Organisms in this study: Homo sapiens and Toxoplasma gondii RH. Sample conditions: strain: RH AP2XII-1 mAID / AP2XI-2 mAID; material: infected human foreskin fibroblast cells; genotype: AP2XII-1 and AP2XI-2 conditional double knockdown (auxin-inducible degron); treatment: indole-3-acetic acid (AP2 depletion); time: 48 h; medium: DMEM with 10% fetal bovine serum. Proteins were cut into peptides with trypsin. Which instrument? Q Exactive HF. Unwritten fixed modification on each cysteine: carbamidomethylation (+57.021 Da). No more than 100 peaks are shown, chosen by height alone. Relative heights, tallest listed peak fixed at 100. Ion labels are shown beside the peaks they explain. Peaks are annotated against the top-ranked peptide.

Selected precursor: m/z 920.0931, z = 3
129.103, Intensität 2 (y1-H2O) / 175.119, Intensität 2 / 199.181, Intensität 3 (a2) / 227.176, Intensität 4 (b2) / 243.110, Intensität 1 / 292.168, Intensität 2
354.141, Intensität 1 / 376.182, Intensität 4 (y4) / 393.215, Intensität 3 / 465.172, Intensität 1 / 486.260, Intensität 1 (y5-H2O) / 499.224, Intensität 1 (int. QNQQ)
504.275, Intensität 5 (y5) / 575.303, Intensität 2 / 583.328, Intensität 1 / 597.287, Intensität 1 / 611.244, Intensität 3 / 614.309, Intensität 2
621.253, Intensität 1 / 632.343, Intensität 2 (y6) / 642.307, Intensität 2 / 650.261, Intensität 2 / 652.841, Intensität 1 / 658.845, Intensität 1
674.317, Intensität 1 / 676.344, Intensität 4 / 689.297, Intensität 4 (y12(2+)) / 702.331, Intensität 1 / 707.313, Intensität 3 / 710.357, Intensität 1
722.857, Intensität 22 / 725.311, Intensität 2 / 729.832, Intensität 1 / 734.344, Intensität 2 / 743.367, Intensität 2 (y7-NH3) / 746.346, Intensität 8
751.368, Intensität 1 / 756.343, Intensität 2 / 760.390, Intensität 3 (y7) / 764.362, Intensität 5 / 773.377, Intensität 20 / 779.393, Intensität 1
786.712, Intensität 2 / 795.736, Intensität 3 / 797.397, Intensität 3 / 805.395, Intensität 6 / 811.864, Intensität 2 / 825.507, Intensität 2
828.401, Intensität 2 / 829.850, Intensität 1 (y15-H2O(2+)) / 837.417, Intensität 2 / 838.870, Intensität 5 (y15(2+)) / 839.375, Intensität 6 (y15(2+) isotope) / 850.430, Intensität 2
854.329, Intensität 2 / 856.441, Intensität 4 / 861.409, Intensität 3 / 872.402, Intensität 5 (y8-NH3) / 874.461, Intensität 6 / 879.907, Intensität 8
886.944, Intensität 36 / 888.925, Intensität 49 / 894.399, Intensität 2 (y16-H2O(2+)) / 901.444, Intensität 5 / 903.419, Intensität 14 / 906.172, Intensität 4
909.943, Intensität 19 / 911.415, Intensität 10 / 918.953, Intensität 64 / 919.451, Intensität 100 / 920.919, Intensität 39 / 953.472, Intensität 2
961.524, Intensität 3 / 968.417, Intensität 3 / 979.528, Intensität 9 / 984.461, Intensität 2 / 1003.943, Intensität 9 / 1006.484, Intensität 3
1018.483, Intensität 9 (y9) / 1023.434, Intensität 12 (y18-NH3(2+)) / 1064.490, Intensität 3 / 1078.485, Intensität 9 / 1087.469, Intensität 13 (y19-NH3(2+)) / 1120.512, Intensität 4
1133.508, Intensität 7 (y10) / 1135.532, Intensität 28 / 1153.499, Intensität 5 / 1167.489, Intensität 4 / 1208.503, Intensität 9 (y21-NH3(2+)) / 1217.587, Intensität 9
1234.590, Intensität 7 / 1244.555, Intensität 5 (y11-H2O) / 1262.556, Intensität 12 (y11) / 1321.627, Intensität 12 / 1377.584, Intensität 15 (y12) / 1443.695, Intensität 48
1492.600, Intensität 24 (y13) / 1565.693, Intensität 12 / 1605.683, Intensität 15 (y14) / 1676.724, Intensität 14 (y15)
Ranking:
* LLVQNQQEEALDDEDEEQQKGGDK (prob. 0.99)
PTMs: none | Formula: C112H180N32O49 | Calculated monoisotopic mass: 2757.2577 Da | Precursor error: -0.1 ppm | Bonds covered: 12 of 23 | Protein match: SNF2 family N-terminal domain containing protein (BN1205_060250, B9Q6I4) | Taxon: Toxoplasma gondii | Order taken from the database: V3-E9, G21-K24
Likely also present: KM[Oxidation]EDSVGCLETAEEVK/2 at m/z 920.92, with y5 575.303, y7 805.395, y10 1135.532, y12 1321.627, y14 1565.693